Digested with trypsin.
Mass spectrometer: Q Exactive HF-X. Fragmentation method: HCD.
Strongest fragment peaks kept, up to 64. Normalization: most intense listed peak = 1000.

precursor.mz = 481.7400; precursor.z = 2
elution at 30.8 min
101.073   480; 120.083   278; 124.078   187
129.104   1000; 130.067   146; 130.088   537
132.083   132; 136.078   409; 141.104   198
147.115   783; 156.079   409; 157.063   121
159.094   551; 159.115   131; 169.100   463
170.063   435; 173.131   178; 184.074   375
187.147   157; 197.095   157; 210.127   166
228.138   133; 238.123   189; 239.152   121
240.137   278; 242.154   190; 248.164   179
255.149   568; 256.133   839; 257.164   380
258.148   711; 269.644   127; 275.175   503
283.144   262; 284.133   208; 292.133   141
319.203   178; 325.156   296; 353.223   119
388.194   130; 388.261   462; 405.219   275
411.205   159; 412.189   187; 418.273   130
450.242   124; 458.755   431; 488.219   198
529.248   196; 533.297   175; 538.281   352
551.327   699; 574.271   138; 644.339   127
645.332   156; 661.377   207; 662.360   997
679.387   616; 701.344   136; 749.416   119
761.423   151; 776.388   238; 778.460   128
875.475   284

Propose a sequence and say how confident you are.
WNEDVATK (0.99)

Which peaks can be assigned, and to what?
y1 = 147.115, y2 = 248.164, y3 = 319.203, y4 = 418.273, y5 = 533.297, y7 = 776.388, y1-H2O = 129.104, y1-NH3 = 130.088, y5-H2O 2+ = 258.148, y6-H2O = 644.339, W immonium = 159.094

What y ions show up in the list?
y1, y2, y3, y4, y5 and y7.

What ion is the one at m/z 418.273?
That peak, m/z 418.273, is y4: the last 4 residues (VATK), charge 1+.